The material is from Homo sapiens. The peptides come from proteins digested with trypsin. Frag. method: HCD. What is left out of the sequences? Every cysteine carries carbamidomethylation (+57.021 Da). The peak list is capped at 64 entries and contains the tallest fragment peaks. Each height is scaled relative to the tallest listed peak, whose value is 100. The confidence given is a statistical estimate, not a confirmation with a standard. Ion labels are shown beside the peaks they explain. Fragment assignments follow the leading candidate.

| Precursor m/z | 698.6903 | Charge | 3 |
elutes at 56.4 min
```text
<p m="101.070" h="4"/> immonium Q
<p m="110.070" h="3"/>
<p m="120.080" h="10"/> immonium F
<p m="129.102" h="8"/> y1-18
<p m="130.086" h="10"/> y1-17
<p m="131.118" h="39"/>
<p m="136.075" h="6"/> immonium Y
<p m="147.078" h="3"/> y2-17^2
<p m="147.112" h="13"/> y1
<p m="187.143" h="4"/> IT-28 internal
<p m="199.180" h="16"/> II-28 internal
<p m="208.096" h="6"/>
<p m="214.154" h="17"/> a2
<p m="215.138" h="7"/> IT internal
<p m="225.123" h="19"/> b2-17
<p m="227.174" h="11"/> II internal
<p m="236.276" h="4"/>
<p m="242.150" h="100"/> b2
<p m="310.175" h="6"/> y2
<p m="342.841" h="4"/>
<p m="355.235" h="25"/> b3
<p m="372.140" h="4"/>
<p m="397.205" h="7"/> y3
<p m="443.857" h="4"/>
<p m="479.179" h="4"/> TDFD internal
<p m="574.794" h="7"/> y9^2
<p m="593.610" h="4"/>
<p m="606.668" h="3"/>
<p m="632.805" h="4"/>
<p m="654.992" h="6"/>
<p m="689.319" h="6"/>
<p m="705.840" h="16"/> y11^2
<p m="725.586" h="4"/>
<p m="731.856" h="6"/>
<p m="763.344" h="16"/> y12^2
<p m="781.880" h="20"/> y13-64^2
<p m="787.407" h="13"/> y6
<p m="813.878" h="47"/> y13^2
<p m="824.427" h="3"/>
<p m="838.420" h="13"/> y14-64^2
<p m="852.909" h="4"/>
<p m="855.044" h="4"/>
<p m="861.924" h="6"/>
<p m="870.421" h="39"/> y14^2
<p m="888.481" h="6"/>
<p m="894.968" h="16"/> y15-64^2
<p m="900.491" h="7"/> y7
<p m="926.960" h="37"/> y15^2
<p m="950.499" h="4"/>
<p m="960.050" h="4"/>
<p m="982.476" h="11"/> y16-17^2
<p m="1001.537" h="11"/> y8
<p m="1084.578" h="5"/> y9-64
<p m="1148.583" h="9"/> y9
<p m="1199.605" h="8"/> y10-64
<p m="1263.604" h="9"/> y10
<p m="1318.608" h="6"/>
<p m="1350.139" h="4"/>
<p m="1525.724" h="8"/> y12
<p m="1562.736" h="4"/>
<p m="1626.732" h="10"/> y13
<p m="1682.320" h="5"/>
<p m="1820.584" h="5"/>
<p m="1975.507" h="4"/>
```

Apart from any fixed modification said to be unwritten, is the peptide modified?
Affirmative: oxidation on M9.

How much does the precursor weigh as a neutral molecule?
2093.049 Da, i.e. (m/z − 1.00728) × 3.

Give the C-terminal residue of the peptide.
Lysine, symbol K.

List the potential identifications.
1. LQIITDFDM[Oxidation]TLSRFSYK (99%)

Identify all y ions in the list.
y1, y2, y3, y6, y7, y8, y9, y10, y11, y12, y13, y14 and y15.

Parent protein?
Cytosolic 5'-nucleotidase 3A (NT5C3A, Q9H0P0), residues 83 to 99.

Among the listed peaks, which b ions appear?
b2 and b3.

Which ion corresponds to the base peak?
What appears at m/z 242.150 is b2, namely the first 2 residues (LQ), charge 1+.